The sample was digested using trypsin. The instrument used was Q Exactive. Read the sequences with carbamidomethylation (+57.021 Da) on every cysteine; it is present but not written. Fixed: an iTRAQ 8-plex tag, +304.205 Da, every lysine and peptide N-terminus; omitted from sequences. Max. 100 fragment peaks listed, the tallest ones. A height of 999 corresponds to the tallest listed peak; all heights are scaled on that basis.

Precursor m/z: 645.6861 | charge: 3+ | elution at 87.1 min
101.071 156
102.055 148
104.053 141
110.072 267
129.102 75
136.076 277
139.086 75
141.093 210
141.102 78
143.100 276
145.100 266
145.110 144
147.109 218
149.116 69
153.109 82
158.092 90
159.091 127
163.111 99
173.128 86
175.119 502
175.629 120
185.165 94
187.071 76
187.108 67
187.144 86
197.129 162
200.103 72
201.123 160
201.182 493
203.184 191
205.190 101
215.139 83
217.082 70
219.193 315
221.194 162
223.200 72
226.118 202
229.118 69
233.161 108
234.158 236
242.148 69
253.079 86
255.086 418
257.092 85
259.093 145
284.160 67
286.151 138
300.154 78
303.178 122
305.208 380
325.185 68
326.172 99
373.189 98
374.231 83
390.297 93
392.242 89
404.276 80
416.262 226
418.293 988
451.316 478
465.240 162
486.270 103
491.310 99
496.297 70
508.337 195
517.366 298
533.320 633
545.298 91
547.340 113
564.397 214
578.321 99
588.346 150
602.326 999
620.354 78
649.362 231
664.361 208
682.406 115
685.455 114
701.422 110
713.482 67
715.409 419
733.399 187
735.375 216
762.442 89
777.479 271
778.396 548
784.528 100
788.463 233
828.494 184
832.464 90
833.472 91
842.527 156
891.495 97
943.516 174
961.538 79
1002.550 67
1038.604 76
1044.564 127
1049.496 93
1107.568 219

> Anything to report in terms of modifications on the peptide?
Negative.

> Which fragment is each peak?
{"175.119": "y1", "303.178": "y2", "416.262": "y3", "545.298": "y4", "602.326": "y5", "715.409": "y6", "828.494": "y7", "943.516": "y8", "1044.564": "y9", "418.293": "b1", "533.320": "b2", "664.361": "b3", "778.396": "b4", "891.495": "b5", "1107.568": "b7", "158.092": "y1-NH3", "286.151": "y2-NH3", "390.297": "a1", "300.154": "int(LGE)", "101.071": "immonium Q", "102.055": "immonium E", "104.053": "immonium M"}

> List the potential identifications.
IDMNLTDLLGELQR
Match probability: 99%
Also possible: none close

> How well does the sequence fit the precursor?
The error is -4.4 ppm, given a calculated m/z of 645.6889.

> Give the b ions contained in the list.
b1, b2, b3, b4, b5 and b7.

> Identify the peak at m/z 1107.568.
Peak at m/z 1107.568, assigned b7: the first 7 residues (IDMNLTD), charge 1+.

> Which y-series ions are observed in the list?
y1, y2, y3, y4, y5, y6, y7, y8 and y9.